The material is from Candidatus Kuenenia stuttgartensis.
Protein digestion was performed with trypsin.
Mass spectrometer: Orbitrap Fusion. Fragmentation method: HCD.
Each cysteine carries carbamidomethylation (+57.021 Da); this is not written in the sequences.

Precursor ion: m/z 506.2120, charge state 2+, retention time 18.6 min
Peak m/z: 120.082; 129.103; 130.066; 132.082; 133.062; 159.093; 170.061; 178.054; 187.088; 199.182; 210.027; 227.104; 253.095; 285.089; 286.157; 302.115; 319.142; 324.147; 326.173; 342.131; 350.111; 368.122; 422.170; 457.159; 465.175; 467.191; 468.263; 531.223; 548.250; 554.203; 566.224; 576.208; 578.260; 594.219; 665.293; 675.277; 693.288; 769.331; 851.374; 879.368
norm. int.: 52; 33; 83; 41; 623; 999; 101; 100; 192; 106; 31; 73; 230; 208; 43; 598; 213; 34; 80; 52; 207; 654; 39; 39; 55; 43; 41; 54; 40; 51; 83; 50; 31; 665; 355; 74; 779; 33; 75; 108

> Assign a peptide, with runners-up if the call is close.
HDDPEVWN (confidence 0.99)

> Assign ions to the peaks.
133.06 y1, 319.14 y2, 253.10 b2, 368.12 b3, 465.18 b4, 594.22 b5, 693.29 b6, 879.37 b7, 302.12 y2-NH3, 350.11 b3-H2O, 576.21 b5-H2O, 675.28 b6-H2O, 566.22 a5, 665.29 a6, 851.37 a7, 227.10 int(PE), 286.16 int(VW), 326.17 int(PEV), 342.13 int(DPE), 457.16 int(DDPE), 159.09 immonium W

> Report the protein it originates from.
Serine hydroxymethyltransferase (glyA, A0A2C9CE24, Kuenenia stuttgartiensis), residues 6 to 13.

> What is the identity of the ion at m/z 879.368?
The peak at m/z 879.368 belongs to b7, i.e. the first 7 residues (HDDPEVW), charge 1+.